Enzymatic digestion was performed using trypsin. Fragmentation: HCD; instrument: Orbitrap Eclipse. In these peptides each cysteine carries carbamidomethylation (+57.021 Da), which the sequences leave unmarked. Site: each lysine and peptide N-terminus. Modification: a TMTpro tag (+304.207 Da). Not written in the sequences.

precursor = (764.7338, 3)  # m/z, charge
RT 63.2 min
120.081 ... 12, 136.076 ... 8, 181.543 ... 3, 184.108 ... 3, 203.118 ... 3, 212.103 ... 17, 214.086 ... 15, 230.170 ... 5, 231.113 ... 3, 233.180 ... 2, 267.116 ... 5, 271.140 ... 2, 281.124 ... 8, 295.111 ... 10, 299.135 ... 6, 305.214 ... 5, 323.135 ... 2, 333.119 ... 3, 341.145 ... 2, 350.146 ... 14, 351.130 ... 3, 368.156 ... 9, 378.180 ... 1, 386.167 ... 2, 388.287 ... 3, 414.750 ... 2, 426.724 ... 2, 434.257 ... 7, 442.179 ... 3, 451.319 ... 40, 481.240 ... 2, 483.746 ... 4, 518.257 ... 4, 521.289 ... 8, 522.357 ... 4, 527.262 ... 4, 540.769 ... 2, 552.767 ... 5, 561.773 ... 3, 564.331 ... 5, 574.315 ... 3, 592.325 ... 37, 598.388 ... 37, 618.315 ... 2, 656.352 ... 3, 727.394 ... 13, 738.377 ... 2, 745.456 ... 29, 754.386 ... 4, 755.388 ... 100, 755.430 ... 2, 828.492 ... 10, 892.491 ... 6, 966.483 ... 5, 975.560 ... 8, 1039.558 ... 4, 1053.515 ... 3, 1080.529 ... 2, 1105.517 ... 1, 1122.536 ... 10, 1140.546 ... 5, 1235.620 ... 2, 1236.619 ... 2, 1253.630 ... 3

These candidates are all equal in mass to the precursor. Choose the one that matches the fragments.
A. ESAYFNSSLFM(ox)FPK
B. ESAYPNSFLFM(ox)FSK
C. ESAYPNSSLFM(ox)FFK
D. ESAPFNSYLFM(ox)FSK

C, that is, ESAYPNSSLFM(ox)FFK.

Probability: 0.99
Ions assigned:
  120.08 imm(F)
  136.08 imm(Y)
  184.11 int. PN-CO
  212.10 int. PN
  267.12 int. FM(ox)-CO
  281.12 int. PNS-H2O
  295.11 int. FM(ox)
  299.14 int. PNS
  305.21 whole tag
  386.17 int. PNSS
  434.26 b1
  442.18 int. FM(ox)F
  451.32 y1
  521.29 b2
  564.33 a3
  574.32 b3-H2O
  592.33 b3
  598.39 y2
  727.39 a4
  745.46 y3
  755.39 b4
  828.49 y4-CH4SO
  892.49 y4
  966.48 b6
  975.56 y5-CH4SO
  1039.56 y5
  1053.52 b7
  1122.54 b8-H2O
  1140.55 b8
  1235.62 b9-H2O
  1236.62 b9-H2O isotope
  1253.63 b9